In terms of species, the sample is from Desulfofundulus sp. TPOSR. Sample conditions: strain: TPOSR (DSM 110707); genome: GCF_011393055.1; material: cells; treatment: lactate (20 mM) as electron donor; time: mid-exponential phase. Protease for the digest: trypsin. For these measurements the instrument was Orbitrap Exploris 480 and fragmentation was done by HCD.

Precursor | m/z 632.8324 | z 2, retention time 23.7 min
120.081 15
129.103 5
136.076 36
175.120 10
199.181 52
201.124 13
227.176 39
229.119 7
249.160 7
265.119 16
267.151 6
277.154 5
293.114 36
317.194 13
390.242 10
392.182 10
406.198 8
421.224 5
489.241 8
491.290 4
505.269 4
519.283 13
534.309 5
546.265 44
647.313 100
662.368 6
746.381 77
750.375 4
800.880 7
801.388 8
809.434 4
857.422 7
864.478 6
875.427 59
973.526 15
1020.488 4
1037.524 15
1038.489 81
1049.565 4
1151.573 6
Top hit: LLYEVTGGDAAR
Certainty: high
Modified residues: none; Elemental formula: C55H89N15O19; Mass error: +3.4 ppm; Explained intensity: 85%; Protein: Threonine synthase (SAMN02745219_00187, A0A1M6ALV0); Residues whose order the peaks leave open: G8-D9
Fragment matches: {"136.08": "imm Y", "175.12": "y1", "199.18": "a2", "201.12": "int(VT)", "227.18": "b2", "249.16": "int(LY-CO)", "265.12": "y6-NH3²⁺", "277.15": "int(LY)", "293.11": "int(YE)", "317.19": "y3", "390.24": "b3", "392.18": "int(YEV)", "406.20": "int(LYE)", "489.24": "y5", "491.29": "a4", "505.27": "int(LYEV)", "519.28": "b4", "546.27": "y6", "647.31": "y7", "746.38": "y8", "857.42": "y9-H2O", "875.43": "y9", "1020.49": "y10-H2O", "1038.49": "y10", "1151.57": "y11"}
Looks chimeric with: VEGGNFQLVM[Oxidation]R [z=2] - b2 229.12, y3 421.22, y4 534.31, y5 662.37, y6 809.43, y9 1037.52